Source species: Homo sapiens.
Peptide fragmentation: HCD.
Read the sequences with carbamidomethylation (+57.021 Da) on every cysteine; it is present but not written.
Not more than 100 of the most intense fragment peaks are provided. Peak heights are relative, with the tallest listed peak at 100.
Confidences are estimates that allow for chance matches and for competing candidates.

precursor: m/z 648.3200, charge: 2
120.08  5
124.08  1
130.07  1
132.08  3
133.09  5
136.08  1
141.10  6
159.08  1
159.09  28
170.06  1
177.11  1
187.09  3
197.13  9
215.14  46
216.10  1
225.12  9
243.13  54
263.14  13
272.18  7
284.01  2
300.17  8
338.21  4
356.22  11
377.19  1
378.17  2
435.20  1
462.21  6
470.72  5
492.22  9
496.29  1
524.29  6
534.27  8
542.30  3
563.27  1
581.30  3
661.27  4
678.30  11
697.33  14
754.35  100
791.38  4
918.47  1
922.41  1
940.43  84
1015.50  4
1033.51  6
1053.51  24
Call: ELLWGYRDPF (prob. 0.90)
Modified residues: none
Calculated mass: 1294.6346 Da
Precursor error: -7.1 ppm
Share of listed intensity explained: 89%
From protein: Platelet glycoprotein 4 (CD36, P16671)
Residues: 177-186
Neutral mass: 1294.625 Da
Fragment assignments: 120.08 -> imm. F; 136.08 -> imm. Y; 159.09 -> imm. W; 215.14 -> a2; 225.12 -> b2-18; 243.13 -> b2; 263.14 -> y2; 272.18 -> LW-28 internal; 300.17 -> LW internal; 338.21 -> b3-18; 356.22 -> b3; 377.19 -> GYR internal; 378.17 -> y3; 435.20 -> YRD internal; 462.21 -> y7-17^2; 470.72 -> y7^2; 492.22 -> GYRD internal; 524.29 -> b4-18; 534.27 -> y4; 542.30 -> b4; 563.27 -> WGYR internal; 697.33 -> y5; 754.35 -> y6; 922.41 -> y7-18; 940.43 -> y7; 1015.50 -> b8-18; 1033.51 -> b8; 1053.51 -> y8